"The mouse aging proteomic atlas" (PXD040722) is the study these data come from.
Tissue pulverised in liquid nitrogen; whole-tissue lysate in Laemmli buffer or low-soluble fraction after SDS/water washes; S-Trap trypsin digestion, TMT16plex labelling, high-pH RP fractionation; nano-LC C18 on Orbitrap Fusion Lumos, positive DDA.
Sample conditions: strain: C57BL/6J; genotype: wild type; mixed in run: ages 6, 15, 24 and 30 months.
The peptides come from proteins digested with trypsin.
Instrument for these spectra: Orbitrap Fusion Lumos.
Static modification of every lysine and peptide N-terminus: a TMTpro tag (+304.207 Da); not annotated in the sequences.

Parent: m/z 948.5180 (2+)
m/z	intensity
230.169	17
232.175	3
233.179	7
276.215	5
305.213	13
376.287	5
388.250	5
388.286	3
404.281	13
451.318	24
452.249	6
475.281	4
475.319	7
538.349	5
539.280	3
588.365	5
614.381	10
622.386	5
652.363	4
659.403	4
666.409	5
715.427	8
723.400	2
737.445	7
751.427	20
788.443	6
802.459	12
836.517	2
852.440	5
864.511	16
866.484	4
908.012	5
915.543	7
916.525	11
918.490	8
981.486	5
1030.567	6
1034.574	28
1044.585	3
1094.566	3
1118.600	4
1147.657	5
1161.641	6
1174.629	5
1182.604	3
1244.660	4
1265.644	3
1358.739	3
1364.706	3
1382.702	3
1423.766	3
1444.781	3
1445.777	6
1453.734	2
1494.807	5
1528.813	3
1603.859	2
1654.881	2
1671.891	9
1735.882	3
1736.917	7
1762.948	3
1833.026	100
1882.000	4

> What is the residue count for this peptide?
Its length is 11 residues.

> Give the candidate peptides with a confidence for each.
#1 M[Oxidation]SLAEELSTYK	very high

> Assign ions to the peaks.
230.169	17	?
232.175	3	?
233.179	7	?
276.215	5	?
305.213	13	whole tag
376.287	5	?
388.250	5	?
388.286	3	?
404.281	13	?
451.318	24	y1
452.249	6	b1
475.281	4	b2-64
475.319	7	?
538.349	5	?
539.280	3	b2
588.365	5	b3-64
614.381	10	y2
622.386	5	?
652.363	4	b3
659.403	4	b4-64
666.409	5	?
715.427	8	y3
723.400	2	b4
737.445	7	?
751.427	20	?
788.443	6	b5-64
802.459	12	y4
836.517	2	?
852.440	5	b5
864.511	16	?
866.484	4	?
908.012	5	?
915.543	7	y5
916.525	11	?
918.490	8	?
981.486	5	b6
1030.567	6	b7-64
1034.574	28	?
1044.585	3	y6
1094.566	3	b7
1118.600	4	?
1147.657	5	?
1161.641	6	?
1174.629	5	?
1182.604	3	?
1244.660	4	y8
1265.644	3	?
1358.739	3	?
1364.706	3	?
1382.702	3	?
1423.766	3	?
1444.781	3	y10
1445.777	6	?
1453.734	2	?
1494.807	5	?
1528.813	3	?
1603.859	2	?
1654.881	2	?
1671.891	9	?
1735.882	3	?
1736.917	7	?
1762.948	3	?
1833.026	100	?
1882.000	4	?

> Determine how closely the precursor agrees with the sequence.
The calculated value is m/z 948.5176, and the resulting error is +0.4 ppm.

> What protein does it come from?
Syncoilin (Sync, Q9EPM5), residues 432 to 442.

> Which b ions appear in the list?
b1, b2, b3, b4, b5, b6 and b7.